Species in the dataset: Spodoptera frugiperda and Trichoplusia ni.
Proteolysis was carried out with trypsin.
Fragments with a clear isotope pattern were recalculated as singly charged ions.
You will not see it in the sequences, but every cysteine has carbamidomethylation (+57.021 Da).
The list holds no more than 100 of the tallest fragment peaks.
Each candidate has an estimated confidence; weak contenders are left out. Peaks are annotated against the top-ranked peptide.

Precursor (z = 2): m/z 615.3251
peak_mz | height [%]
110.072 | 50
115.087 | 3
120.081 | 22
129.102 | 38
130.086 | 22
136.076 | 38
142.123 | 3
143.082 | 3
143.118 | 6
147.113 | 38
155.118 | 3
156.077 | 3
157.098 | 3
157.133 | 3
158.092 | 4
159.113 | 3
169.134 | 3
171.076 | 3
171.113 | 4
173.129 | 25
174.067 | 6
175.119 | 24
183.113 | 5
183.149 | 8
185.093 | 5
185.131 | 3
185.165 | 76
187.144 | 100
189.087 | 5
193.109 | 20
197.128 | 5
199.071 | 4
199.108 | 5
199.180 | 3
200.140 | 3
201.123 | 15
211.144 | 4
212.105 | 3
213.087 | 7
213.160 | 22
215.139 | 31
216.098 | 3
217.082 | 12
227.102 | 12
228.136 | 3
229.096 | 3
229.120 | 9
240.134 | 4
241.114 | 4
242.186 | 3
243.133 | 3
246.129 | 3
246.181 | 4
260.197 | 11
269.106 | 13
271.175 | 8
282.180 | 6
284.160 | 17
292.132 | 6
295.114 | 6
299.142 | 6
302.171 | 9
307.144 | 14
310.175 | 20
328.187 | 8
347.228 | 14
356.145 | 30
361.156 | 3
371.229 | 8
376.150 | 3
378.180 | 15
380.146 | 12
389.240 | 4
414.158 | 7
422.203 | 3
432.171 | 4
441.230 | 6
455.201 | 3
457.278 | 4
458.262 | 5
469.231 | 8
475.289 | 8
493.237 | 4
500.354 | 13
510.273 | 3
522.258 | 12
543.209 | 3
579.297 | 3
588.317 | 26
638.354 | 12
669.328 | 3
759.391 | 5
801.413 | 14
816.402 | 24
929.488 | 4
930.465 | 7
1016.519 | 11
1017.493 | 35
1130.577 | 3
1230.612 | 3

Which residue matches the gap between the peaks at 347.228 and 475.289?
Gap of 128.061 observed, consistent with residue mass 128.059 for glutamine (Q).

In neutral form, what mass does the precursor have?
1228.636 Da, found by subtracting 1.00728 from the m/z and multiplying the difference by 2.

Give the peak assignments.
129.102 is y1-H2O, 130.086 is y1-NH3, 136.076 is immonium Y, 147.113 is y1, 185.165 is a2, 213.160 is b2, 242.186 is y2-H2O, 260.197 is y2, 282.180 is b3-H2O, 347.228 is y3, 380.146 is int. SEY, 457.278 is y4-H2O, 458.262 is y4-NH3, 475.289 is y4, 543.209 is int. SEYY, 638.354 is y5, 801.413 is y6, 930.465 is y7, 1017.493 is y8, 1130.577 is y9

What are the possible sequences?
VLSEYYQSLK - 0.99

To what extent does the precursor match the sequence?
From the calculated m/z, 615.3243, an error of +1.4 ppm follows.